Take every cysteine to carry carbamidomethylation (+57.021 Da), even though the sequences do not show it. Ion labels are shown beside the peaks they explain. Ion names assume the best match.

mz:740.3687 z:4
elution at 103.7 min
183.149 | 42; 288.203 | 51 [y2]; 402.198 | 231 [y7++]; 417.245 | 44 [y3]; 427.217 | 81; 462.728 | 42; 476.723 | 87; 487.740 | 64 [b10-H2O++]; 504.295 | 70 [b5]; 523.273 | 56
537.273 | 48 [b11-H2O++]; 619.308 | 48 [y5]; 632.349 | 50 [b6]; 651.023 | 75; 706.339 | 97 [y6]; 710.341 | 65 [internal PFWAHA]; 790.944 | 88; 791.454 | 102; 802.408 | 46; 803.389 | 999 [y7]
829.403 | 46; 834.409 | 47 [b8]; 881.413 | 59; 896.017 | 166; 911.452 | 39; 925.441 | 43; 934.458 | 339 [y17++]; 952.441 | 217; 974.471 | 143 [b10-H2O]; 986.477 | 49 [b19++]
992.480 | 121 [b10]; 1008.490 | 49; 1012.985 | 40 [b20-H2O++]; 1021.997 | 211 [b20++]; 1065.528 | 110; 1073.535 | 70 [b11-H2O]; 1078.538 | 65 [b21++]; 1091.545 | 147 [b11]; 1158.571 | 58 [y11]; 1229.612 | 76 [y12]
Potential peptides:
- GPHLVQSDGTVPFWAHAGNAIPSSDQ[Deamidated]IR	99%
Modified residues: deamidation on Q26
Chemical formula: C131H196N38O41
Calculated mass: 2957.4420 Da
Share of listed intensity explained: 70%
Cleavages seen: 14 of 27
Source protein: Protein ERGIC-53 (LMAN1, P49257)
Residues: 54-81
Taxon: Homo sapiens
Precursor neutral mass: 2957.446 Da

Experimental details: Source species: Homo sapiens. Recorded for this sample: run type: fraction series; material: cell lysate tryptic digest; method: 2D SCX-RP UHPLC-MS/MS, long gradients; fraction: SCX 500 mM salt step. Enzyme used for proteolysis: trypsin. Precursors were fragmented using HCD.